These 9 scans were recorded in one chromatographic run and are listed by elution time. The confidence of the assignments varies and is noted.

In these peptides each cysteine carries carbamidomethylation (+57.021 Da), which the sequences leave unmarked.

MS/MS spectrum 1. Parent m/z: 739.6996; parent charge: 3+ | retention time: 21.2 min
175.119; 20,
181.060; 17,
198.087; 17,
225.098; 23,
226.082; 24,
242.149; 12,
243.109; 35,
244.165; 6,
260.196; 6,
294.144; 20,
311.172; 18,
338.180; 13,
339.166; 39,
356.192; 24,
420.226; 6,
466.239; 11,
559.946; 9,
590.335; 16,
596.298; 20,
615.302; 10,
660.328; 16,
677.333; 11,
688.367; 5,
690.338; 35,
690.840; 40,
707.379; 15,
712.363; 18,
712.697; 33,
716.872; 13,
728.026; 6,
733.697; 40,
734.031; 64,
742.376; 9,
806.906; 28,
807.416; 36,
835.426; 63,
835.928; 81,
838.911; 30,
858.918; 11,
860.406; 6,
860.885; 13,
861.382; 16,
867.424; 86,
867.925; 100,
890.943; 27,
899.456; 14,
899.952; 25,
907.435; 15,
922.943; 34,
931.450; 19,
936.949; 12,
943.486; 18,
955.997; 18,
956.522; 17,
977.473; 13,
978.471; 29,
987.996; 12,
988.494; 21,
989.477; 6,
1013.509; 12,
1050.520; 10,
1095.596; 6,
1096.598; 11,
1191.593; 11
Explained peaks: b2-H2O = 225.098, b2-NH3 = 226.082, int. LQ = 242.149, b2 = 243.109, y2 = 260.196, b3-H2O = 338.180, y5^2 = 339.166, b3 = 356.192, y3 = 420.226, b4-H2O = 466.239, y10^2 = 596.298, y11^2 = 660.328, y5 = 677.333, y12^2 = 716.872, p-H2O^3 = 733.697, p-NH3^3 = 734.031, y15-CH4SO^2 = 835.426, y15-CH4SO^2 isotope = 835.928, y14^2 = 838.911, y15-NH3^2 = 858.918, y15^2 = 867.424, y15^2 isotope = 867.925, y16-CH4SO^2 = 899.456, y16-CH4SO^2 isotope = 899.952, y16-NH3^2 = 922.943, y16^2 = 931.450, y17-CH4SO^2 = 955.997, y8 = 978.471, y17^2 = 987.996, y17^2 isotope = 988.494, y10 = 1191.593
Assignment: QNLQGPM[Oxidation]LQGRPGFQECIK (prob. 0.99)

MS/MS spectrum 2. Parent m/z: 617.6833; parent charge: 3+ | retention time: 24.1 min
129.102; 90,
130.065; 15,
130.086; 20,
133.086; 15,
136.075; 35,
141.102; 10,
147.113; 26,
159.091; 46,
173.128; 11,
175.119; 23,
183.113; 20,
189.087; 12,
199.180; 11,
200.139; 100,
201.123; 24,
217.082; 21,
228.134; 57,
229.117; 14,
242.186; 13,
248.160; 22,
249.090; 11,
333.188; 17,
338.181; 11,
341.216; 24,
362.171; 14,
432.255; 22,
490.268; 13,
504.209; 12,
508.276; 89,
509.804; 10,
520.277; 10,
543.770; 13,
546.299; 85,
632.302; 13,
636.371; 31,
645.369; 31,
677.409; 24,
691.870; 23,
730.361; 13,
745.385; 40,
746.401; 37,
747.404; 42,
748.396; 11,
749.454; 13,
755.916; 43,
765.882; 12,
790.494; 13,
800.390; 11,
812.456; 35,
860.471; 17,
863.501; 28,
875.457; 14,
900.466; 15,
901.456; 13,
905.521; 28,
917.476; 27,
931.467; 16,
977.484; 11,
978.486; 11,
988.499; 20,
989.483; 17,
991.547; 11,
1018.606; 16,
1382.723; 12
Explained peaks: y1-H2O = 129.102, y1-NH3 = 130.086, imm. Y = 136.075, y1 = 147.113, a2 = 200.139, int. DL-CO = 201.123, b2 = 228.134, int. DL = 229.117, int. IK = 242.186, y2 = 248.160, b3 = 341.216, int. PYT = 362.171, y7^2 = 432.255, y4-H2O = 490.268, y4 = 508.276, int. IKYD = 520.277, y5 = 636.371, y11^2 = 691.870, b6 = 747.404, y6 = 749.454, y12^2 = 755.916, y13^2 = 812.456, y7 = 863.501, y8 = 991.547, y11 = 1382.723
Assignment: NLIKYDLQNLKPYTK (prob. 0.99)

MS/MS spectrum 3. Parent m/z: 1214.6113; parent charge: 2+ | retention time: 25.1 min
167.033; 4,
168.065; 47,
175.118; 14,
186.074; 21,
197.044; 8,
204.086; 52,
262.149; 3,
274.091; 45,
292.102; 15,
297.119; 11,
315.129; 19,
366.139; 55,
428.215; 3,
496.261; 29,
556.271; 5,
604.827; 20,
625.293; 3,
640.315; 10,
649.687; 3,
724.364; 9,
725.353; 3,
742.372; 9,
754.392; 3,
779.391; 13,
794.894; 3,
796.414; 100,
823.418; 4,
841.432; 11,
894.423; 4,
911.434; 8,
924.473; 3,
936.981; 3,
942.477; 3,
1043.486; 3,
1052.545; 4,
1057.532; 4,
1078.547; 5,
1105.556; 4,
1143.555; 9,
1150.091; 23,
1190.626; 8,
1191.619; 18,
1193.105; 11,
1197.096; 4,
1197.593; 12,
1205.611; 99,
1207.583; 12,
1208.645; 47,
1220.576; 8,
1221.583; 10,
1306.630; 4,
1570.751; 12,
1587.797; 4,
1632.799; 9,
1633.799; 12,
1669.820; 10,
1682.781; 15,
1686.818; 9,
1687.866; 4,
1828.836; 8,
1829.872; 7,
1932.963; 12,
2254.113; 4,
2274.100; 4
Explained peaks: y1 = 175.118, y2 = 262.149, b3-H2O = 297.119, b3 = 315.129, b4 = 428.215, y4 = 496.261, b5 = 556.271, y11^2 = 604.827, b6-H2O = 625.293, b7-H2O = 724.364, b7-NH3 = 725.353, b7 = 742.372, y7-NH3 = 779.391, y7 = 796.414, b8 = 841.432, y8-NH3 = 894.423, y8 = 911.434, b9-H2O = 924.473, y17^2 = 936.981, b9 = 942.477, y10-NH3 = 1078.547, b10 = 1105.556, y21^2 = 1150.091, y11-H2O = 1190.626, y11-NH3 = 1191.619, p-H2O^2 = 1205.611, y11 = 1208.645, b11 = 1220.576, b11 isotope = 1221.583, y14-NH3 = 1570.751, y14 = 1587.797, b15 = 1632.799, b15 isotope = 1633.799, y15-NH3 = 1669.820, b18 = 1932.963, b21 = 2254.113
Assignment: EGQIQSVVTYDLALDSGRPHSR (prob. 0.99)

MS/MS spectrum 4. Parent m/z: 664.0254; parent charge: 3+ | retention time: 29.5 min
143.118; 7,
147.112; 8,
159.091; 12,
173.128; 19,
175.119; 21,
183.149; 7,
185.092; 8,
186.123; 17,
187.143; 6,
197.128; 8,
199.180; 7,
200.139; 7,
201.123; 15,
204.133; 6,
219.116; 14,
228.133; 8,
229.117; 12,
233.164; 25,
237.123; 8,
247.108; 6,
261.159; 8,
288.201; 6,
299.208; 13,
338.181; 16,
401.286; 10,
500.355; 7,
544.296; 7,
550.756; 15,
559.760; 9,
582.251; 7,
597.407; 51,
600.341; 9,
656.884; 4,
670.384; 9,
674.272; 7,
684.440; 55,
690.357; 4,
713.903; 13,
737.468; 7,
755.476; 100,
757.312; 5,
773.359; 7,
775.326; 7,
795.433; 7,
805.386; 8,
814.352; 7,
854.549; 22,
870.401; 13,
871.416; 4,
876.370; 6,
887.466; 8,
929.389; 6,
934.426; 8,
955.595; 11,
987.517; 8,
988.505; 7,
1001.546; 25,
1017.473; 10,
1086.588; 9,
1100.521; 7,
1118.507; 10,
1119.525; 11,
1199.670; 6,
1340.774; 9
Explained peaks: imm. W = 159.091, int. TV-CO = 173.128, y1 = 175.119, int. SP = 185.092, b3-H2O^2 = 186.123, int. PV = 197.128, int. TV = 201.123, a2 = 233.164, b2 = 261.159, y2 = 288.201, y5^2 = 299.208, y3 = 401.286, y4 = 500.355, b9-H2O^2 = 559.760, y5 = 597.407, y6 = 684.440, b5 = 690.357, y7-H2O = 737.468, y7 = 755.476, b6 = 805.386, y8 = 854.549, b7 = 934.426, y9 = 955.595, b8-H2O = 1017.473, b9-H2O = 1118.507
Assignment: FIKWDDETTVASPVILR (prob. 0.99)

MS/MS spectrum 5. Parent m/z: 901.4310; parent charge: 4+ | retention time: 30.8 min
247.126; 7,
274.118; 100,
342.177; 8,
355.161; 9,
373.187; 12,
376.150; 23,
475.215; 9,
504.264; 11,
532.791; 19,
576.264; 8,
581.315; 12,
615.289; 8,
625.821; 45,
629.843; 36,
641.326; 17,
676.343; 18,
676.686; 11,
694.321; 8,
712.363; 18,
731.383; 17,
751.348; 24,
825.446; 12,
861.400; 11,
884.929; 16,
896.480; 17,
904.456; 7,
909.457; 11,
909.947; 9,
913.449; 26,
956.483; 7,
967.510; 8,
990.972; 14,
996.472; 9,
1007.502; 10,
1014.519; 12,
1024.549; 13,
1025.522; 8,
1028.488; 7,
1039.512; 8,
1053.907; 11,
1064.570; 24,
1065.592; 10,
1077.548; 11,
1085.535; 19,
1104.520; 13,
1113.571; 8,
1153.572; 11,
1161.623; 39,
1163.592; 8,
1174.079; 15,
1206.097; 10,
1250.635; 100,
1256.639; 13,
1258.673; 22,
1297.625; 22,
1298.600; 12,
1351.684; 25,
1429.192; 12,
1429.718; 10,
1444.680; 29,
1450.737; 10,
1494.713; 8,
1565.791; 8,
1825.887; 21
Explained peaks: b2 = 274.118, int. VNQ = 342.177, int. PEQ = 355.161, b3 = 373.187, int. PYD = 376.150, int. PYDV = 475.215, y4 = 504.264, int. PYDVT = 576.264, b5 = 615.289, y11^2 = 625.821, y5 = 641.326, y12^2 = 676.343, y6 = 712.363, y7 = 825.446, y8 = 896.480, y16-H2O^2 = 904.456, y16^2 = 913.449, y9-NH3 = 1007.502, y9 = 1024.549, y18-NH3^2 = 1025.522, y28^3 = 1039.512, y19^2 = 1077.548, y10 = 1153.572, y22^2 = 1206.097, y11 = 1250.635, y23^2 = 1256.639, y12 = 1351.684, y26^2 = 1429.192, y13 = 1450.737, y27^2 = 1494.713, y14 = 1565.791, y16 = 1825.887
Assignment: SWVNQMESQ[Deamidated]TGEASKLPYDVTPEQALAHEEVK (prob. 0.80); alternatively SWVNQMESQTGEASKLPYDVTPEQALAHEEVK as its M+1 isotope (prob. 0.20)

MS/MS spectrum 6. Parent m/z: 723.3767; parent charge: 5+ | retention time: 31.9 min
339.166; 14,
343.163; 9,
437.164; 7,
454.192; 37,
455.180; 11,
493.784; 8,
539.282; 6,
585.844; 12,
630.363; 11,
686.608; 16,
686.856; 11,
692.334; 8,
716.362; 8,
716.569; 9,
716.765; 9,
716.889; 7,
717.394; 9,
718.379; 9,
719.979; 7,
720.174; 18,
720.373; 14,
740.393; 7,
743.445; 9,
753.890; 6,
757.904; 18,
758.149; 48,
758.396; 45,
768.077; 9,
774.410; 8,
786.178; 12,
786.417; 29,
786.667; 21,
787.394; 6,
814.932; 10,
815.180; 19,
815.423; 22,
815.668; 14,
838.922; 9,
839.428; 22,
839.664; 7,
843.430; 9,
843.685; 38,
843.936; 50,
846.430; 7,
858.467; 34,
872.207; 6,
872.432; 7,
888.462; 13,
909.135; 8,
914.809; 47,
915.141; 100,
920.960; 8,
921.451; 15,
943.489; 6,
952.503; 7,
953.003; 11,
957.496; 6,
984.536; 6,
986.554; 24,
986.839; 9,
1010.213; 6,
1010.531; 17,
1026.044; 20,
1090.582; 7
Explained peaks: b3-H2O = 339.166, int. LND = 343.163, b4-H2O = 454.192, b4-NH3 = 455.180, y8^2 = 493.784, y10^2 = 585.844, y5 = 630.363, int. PSQEHI = 692.334, y12^2 = 716.889, y12^2 isotope = 717.394, p-NH3^5 = 719.979, p-NH3^5 isotope = 720.174, p-NH3^5 2nd isotope = 720.373, y6 = 743.445, y13^2 = 774.410, y14^2 = 838.922, b15-H2O^2 = 846.430, y7 = 858.467, y15^2 = 888.462, y23^3 = 914.809, y23^3 isotope = 915.141, y16-H2O^2 = 943.489, y16^2 = 952.503, y16^2 isotope = 953.003, b25^3 = 957.496, y8 = 986.554, y26^3 = 1010.213, y17^2 = 1026.044
Assignment: ELNDIASKPSQEHIFKVEDFDALKDIQNQLK (prob. 0.90)

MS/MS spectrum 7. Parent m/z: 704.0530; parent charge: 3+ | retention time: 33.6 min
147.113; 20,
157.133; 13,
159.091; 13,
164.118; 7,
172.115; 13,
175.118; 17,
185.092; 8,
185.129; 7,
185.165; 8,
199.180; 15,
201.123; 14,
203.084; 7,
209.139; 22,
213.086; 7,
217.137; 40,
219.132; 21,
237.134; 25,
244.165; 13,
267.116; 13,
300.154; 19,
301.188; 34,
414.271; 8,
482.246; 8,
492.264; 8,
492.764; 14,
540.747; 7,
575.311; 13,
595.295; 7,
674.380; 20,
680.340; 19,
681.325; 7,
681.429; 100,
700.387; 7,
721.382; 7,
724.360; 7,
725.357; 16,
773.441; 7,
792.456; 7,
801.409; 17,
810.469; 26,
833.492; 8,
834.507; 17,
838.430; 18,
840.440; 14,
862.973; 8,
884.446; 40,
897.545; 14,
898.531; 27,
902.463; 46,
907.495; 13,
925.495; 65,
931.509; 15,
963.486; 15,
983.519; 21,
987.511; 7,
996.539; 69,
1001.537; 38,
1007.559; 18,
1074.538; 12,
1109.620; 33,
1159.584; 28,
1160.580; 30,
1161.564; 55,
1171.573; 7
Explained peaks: y1 = 147.113, int. LA-CO = 157.133, int. LA = 185.129, int. TV = 201.123, b2 = 203.084, y2 = 244.165, int. LAD = 300.154, y3 = 301.188, y4 = 414.271, b9-H2O^2 = 492.264, b9-NH3^2 = 492.764, y7 = 681.429, y8-H2O = 792.456, b7 = 801.409, y8 = 810.469, b16-NH3^2 = 840.440, b8-H2O = 884.446, b8 = 902.463, y9-H2O = 907.495, y9 = 925.495, b9-H2O = 983.519, y10 = 996.539, b9 = 1001.537, y11 = 1109.620
Assignment: MAVKELETVLADEPGLLGPK (prob. 0.99)

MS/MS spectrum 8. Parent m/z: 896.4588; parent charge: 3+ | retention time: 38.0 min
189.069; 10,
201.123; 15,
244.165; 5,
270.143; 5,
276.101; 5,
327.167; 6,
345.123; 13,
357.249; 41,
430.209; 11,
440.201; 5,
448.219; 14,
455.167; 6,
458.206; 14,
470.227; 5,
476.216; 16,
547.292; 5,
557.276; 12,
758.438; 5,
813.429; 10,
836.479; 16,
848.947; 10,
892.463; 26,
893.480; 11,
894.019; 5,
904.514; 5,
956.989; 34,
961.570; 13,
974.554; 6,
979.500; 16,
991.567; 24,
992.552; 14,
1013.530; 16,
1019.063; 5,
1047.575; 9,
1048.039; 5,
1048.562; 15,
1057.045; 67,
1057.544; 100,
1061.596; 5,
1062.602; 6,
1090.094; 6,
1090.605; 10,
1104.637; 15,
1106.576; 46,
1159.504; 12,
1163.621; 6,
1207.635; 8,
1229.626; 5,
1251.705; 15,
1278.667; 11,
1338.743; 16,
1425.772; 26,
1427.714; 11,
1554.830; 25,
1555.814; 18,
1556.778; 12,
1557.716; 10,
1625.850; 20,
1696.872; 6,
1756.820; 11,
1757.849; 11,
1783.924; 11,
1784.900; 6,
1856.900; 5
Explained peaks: b2 = 189.069, int. SL = 201.123, b3 = 276.101, b4-H2O = 345.123, y3 = 357.249, a5 = 448.219, b5-H2O = 458.206, b5 = 476.216, b6-H2O = 557.276, y14^2 = 813.429, y15^2 = 848.947, y16^2 = 892.463, y7 = 904.514, y17^2 = 956.989, y8 = 991.567, y18^2 = 1013.530, y19-H2O^2 = 1048.039, y19^2 = 1057.045, y19^2 isotope = 1057.544, y9 = 1104.637, y20^2 = 1106.576, y10 = 1251.705, y24^2 = 1278.667, y11 = 1338.743, y12 = 1425.772, y13 = 1554.830, y14 = 1625.850, y15 = 1696.872, y16 = 1783.924
Assignment: MGSSLVSIESAAESSFLSYRVEPLK (prob. 0.99)

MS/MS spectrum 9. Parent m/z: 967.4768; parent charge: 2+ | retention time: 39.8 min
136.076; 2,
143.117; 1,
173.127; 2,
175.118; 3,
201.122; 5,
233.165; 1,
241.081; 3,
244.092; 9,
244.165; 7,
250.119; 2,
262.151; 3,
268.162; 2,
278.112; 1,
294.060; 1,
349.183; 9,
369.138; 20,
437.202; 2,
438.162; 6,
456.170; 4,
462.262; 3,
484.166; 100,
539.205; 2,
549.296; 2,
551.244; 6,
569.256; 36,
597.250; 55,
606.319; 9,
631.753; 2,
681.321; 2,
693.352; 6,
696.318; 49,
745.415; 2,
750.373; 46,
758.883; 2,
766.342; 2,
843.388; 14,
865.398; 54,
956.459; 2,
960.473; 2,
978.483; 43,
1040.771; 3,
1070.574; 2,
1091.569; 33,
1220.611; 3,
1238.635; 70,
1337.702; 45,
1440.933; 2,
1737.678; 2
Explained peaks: int. SI-CO = 173.127, y1 = 175.118, int. SI = 201.122, b2 = 241.081, int. QD = 244.092, y2 = 262.151, y3 = 349.183, b3 = 369.138, a4 = 456.170, y4 = 462.262, b4 = 484.166, y5 = 549.296, a5 = 569.256, b5 = 597.250, y6 = 606.319, y7 = 693.352, b6 = 696.318, y8 = 750.373, b7 = 843.388, y9 = 865.398, y10-H2O = 960.473, y10 = 978.483, y11 = 1091.569, y12 = 1238.635, y13 = 1337.702
Assignment: [Gln->pyro-Glu]-QEQDIVFLIDGSGSISSR (prob. 0.99)

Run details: This sample is of Homo sapiens origin. Extracellular vesicles isolated from macrophage culture supernatants, digested and analysed by LC-MS/MS on a Q Exactive. Recorded for this sample: material: extracellular vesicles from monocyte-derived macrophages. Protease used: trypsin. Acquired with HCD fragmentation.